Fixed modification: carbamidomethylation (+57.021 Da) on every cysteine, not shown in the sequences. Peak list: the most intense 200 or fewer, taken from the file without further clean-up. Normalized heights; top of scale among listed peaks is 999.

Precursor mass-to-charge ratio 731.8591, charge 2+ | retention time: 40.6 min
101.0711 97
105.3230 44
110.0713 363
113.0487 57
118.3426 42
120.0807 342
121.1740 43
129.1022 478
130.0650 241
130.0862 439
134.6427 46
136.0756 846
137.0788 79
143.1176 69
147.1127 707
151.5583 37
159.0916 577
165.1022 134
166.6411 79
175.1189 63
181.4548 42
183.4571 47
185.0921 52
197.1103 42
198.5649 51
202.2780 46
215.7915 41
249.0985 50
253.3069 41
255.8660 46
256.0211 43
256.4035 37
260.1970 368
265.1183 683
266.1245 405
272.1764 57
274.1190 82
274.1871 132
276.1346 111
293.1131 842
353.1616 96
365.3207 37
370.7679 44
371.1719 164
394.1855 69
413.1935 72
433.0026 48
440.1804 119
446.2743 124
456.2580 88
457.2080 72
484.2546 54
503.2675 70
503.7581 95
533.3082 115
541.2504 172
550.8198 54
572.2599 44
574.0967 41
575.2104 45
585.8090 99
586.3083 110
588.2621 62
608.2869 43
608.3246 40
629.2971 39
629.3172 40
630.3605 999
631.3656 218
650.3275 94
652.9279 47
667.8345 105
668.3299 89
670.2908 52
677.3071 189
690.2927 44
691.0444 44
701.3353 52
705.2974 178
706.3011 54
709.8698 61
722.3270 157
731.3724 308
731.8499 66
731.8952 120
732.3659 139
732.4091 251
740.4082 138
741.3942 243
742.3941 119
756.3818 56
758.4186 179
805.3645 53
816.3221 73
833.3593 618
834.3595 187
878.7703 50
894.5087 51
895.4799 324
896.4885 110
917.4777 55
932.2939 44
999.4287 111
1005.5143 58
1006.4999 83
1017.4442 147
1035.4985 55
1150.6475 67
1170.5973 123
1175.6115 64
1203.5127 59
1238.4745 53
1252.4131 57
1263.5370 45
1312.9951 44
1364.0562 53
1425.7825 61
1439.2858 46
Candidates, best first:
1. YEFQHQPSWLK: 99%
Bonds covered: 10 of 10; Source protein: Cocaine esterase (CES2, O00748); Species: Homo sapiens; Precursor neutral mass: 1461.704 Da
Fragment annotation:
  101.0711 Q immonium
  110.0713 H immonium
  120.0807 F immonium
  129.1022 y1-18
  130.0862 y1-17
  136.0756 Y immonium
  137.0788 Y immonium iso1
  147.1127 y1
  159.0916 W immonium
  185.0921 int(PS)
  260.1970 y2
  265.1183 a2
  266.1245 int(QH)
  274.1190 int(SW)
  276.1346 int(FQ)
  293.1131 b2
  353.1616 int(PSW-18)
  371.1719 int(PSW)
  394.1855 int(QHQ)
  413.1935 int(FQH)
  440.1804 b3
  446.2743 y3
  484.2546 int(PSWL)
  503.2675 y8-18^2
  503.7581 y8-17^2
  533.3082 y4
  541.2504 int(FQHQ)
  585.8090 y9^2
  586.3083 y9^2 iso1
  630.3605 y5
  631.3656 y5 iso1
  650.3275 y10^2
  677.3071 a5
  705.2974 b5
  706.3011 b5 iso1
  740.4082 y6-18
  741.3942 y6-17
  742.3941 y6-17 iso1
  758.4186 y6
  805.3645 a6
  816.3221 b6-17
  833.3593 b6
  834.3595 b6 iso1
  895.4799 y7
  896.4885 y7 iso1
  999.4287 b8-18
  1005.5143 y8-18
  1006.4999 y8-17
  1017.4442 b8
  1170.5973 y9
  1203.5127 b9

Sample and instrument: organism=Homo sapiens. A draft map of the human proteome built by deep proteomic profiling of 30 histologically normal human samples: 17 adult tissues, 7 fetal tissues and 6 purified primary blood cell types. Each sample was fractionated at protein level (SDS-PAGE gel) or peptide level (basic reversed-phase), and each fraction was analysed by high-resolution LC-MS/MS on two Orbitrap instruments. Recorded for this sample: clinical group: histologically normal; time: adult; material: liver; extract: basic reversed-phase peptide fractionation; method: basic reversed-phase fractionation, LTQ Orbitrap Velos; fraction: 25. Precursor fragmentation: HCD.